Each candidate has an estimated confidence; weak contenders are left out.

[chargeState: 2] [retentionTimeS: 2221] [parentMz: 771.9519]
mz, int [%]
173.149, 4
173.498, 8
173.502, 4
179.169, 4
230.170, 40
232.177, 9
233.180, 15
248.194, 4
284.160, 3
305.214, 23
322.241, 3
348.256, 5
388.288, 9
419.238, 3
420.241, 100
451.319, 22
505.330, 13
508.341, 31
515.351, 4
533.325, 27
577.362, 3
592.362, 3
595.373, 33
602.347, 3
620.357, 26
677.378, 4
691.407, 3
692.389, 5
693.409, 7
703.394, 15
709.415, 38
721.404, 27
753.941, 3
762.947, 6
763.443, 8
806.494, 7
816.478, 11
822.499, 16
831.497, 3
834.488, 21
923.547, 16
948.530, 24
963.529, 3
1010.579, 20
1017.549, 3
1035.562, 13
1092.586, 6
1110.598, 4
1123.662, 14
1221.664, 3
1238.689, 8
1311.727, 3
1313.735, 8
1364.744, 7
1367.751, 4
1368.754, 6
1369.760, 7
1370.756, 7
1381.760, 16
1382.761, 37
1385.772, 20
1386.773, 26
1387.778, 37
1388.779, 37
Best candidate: (tmtpro)-DISTLNSGK(tmtpro) (prob. 99%)
Mods: a TMTpro tag on the N-terminus and a TMTpro tag on K9
Molecular formula: C54[13C]14H117N13[15N]4O22
Monoisotopic mass: 1541.8910 Da
Precursor error: -1.1 ppm
Backbone bonds with an ion: 8 of 8
Taxon: Rattus norvegicus
Measured neutral mass: 1541.889 Da
Order not fixed by the main ion series: none
Explained peaks:
y1+ 451.319
y2+ 508.341
y3+ 595.373
y4+ 709.415
y5+ 822.499
y6+ 923.547
y7+ 1010.579
y8+ 1123.662
b1+ 420.241
b2+ 533.325
b3+ 620.357
b4+ 721.404
b5+ 834.488
b6+ 948.530
b7+ 1035.562
b8+ 1092.586
y3-H2O+ 577.362
y4-H2O+ 691.407
y4-NH3+ 692.389
b3-H2O+ 602.347
b4-H2O+ 703.394
b5-H2O+ 816.478
b7-H2O+ 1017.549
a2+ 505.330
a3+ 592.362
a4+ 693.409
a5+ 806.494
p-H2O++ 762.947
p-NH3++ 763.443
tag ion 305.214

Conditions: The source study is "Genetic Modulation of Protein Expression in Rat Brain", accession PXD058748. Taxon: Rattus norvegicus. The sample: material: whole brain. Digestion protease: trypsin. Fragmentation was carried out by HCD, with Orbitrap Fusion as the instrument.